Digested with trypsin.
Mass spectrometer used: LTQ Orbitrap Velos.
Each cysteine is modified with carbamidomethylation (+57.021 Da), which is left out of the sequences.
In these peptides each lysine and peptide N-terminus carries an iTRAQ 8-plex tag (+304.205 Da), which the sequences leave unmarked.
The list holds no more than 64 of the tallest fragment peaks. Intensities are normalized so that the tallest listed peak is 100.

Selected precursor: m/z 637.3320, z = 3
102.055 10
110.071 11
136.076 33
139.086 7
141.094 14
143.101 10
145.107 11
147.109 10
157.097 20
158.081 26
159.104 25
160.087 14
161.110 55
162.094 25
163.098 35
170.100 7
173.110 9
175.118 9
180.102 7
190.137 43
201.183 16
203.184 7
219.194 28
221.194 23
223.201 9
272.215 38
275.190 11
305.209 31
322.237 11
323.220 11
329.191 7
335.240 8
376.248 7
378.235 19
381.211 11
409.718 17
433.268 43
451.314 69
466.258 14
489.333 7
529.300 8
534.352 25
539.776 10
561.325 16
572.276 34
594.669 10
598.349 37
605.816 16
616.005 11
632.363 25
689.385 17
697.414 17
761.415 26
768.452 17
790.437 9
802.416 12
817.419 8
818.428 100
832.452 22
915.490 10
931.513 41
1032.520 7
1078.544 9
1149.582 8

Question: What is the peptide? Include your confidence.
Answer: QQAGEIM[Oxidation]AYM[Oxidation]K
Conf.: 0.99

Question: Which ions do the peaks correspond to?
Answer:
- 102.055: imm. E
- 136.076: imm. Y
- 305.209: whole tag
- 381.211: y3++
- 433.268: b1
- 451.314: y1
- 534.352: y2-CH4SO
- 561.325: b2
- 598.349: y2
- 616.005: parent-CH4SO+++
- 632.363: b3
- 689.385: b4
- 697.414: y3-CH4SO
- 761.415: y3
- 768.452: y4-CH4SO
- 790.437: a5
- 818.428: b5
- 832.452: y4
- 915.490: y5-CH4SO
- 931.513: b6
- 1078.544: b7
- 1149.582: b8

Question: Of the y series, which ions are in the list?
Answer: y1, y2, y3 and y4.

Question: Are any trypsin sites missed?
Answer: No missed cleavages.

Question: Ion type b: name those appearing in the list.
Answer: b1, b2, b3, b4, b5, b6, b7 and b8.

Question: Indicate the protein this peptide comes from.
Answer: Uncharacterized protein (PHATRDRAFT_42329, B7GC58), residues 88 to 98.